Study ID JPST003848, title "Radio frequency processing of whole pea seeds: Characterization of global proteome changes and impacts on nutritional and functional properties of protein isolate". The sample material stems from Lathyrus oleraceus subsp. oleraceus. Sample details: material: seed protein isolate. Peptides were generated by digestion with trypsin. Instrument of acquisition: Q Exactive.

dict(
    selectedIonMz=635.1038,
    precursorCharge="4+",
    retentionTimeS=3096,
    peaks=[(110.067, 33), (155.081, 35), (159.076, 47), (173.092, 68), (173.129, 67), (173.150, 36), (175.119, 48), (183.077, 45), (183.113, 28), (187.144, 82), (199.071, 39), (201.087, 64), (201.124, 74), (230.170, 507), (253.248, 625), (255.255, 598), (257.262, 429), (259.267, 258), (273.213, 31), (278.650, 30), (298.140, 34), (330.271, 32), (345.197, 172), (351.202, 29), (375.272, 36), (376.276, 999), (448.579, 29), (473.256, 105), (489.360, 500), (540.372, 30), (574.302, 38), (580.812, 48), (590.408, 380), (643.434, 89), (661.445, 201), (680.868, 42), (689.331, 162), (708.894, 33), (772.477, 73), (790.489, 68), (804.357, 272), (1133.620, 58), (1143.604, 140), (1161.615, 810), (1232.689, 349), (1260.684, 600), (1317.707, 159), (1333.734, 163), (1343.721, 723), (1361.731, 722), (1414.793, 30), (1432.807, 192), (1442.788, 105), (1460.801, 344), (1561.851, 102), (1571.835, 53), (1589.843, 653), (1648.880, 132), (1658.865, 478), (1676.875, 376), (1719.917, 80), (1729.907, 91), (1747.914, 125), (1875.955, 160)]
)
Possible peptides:
- [+229.1629]-DQTDDK[+229.1629]VTVESAEATLK[+229.1629] - 99%
Mods: a TMT 6/10/11-plex tag on the N-terminus, a TMT 6/10/11-plex tag on K6 and a TMT 6/10/11-plex tag on K17; Molecular formula: C100[13C]12H188N23[15N]3O39; Monoisotopic mass: 2536.3841 Da; Error: +0.8 ppm; Backbone bonds with an ion: 16 of 16; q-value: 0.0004
Assignments:
155.081  int. AT-18
159.076  int. SA
173.092  int. AT
173.129  int. VT-28
183.077  int. AE-18
183.113  int. VT-18
201.087  int. AE
201.124  int. VT
230.170  intact tag
345.197  b1
376.276  y1
473.256  b2
489.360  y2
574.302  b3
590.408  y3
643.434  y4-18
661.445  y4
689.331  b4
772.477  y5-18
790.489  y5
804.357  b5
1133.620  a6
1143.604  b6-18
1161.615  b6
1232.689  a7
1260.684  b7
1333.734  a8
1343.721  b8-18
1361.731  b8
1432.807  a9
1442.788  b9-18
1460.801  b9
1561.851  a10
1571.835  b10-18
1589.843  b10
1648.880  a11
1658.865  b11-18
1676.875  b11
1719.917  a12
1729.907  b12-18
1747.914  b12